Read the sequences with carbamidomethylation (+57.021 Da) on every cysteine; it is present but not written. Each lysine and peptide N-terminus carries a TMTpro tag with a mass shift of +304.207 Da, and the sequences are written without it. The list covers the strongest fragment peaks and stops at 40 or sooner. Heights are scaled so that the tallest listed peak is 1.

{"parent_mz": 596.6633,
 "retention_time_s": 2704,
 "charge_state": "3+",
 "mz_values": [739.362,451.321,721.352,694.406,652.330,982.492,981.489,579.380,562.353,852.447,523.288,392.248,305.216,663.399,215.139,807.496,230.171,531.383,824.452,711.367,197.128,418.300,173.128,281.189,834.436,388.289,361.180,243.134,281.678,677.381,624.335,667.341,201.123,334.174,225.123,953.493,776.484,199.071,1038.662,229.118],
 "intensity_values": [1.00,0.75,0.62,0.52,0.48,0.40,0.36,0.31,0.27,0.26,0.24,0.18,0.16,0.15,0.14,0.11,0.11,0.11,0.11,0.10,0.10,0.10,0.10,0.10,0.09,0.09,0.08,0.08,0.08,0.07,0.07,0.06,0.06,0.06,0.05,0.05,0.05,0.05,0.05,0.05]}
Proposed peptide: SMESIEIDQK
ID confidence: 0.99
Molecular formula: C64[13C]14H132N14[15N]4O26S
Theoretical neutral mass: 1786.9632 Da
Backbone bonds with an ion: 9 of 9
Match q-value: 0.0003
Measured neutral mass: 1786.968 Da
Matched peaks:
y1 +K 451.321
y2 +Q 579.380
y3 +D 694.406
y4 +I 807.496
b1 +S 392.248
b2 +M 523.288
b3 +E 652.330
b4 +S 739.362
b5 +I 852.447
b6 +E 981.489
y2-NH3 562.353
y2-NH3^2 281.678
y3-NH3 677.381
b4-H2O 721.352
b5-H2O 834.436
a3 624.335
a4 711.367
a5 824.452
a6 953.493
int(SI-CO) 173.128
int(SI) 201.123
int(IE-CO) 215.139
int(IE-H2O) 225.123
int(ID) 229.118
int(IE) 243.134
cleaved tag 305.216
b6+i 982.492

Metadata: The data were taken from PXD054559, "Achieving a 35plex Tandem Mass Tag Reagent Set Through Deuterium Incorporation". Sample source (organism): Homo sapiens. Sample details: material: cells. The protease used was trypsin. Peptides were fragmented with HCD.